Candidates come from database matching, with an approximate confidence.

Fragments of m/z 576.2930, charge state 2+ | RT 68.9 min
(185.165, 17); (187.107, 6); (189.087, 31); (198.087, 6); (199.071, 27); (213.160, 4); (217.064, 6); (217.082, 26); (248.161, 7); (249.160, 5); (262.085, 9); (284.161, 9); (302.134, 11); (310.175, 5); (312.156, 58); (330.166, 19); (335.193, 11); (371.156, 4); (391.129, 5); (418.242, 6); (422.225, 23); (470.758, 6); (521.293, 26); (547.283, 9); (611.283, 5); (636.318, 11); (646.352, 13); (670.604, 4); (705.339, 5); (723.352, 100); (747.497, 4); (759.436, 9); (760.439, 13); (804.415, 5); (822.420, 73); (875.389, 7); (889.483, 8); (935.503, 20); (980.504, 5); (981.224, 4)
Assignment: DTLVSDVSSTK
Chance of being right: 0.99
Formula: C47H82N12O21
Calculated monoisotopic mass: 1150.5717 Da
Mass error: -0.3 ppm
Matched intensity: 77%
Protein match: Prephenate dehydrogenase (tyrA, Q8KG84)
Position in protein: 97-107
Species: Chlorobaculum tepidum
Observed mass: 1150.571 Da
Annotated peaks:
  185.165 internal-LV-CO
  187.107 internal-VS
  189.087 a2
  199.071 b2-H2O
  213.160 internal-LV
  217.082 b2
  248.161 y2
  302.134 internal-VSD
  312.156 b3-H2O
  330.166 b3
  335.193 y3
  422.225 y4
  521.293 y5
  636.318 y6
  705.339 y7-H2O
  723.352 y7
  804.415 y8-H2O
  822.420 y8
  935.503 y9
Looks chimeric with: M(+15.99)NELVEAATR/2 at m/z 575.28, with b2 262.085, b3 391.129, y4 418.242, y5 547.283, y6 646.352, y7 759.436

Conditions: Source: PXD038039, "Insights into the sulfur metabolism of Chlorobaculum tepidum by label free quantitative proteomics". Sample species: Chlorobaculum tepidum TLS. The enzyme used for digestion was trypsin. Peptide fragmentation: HCD.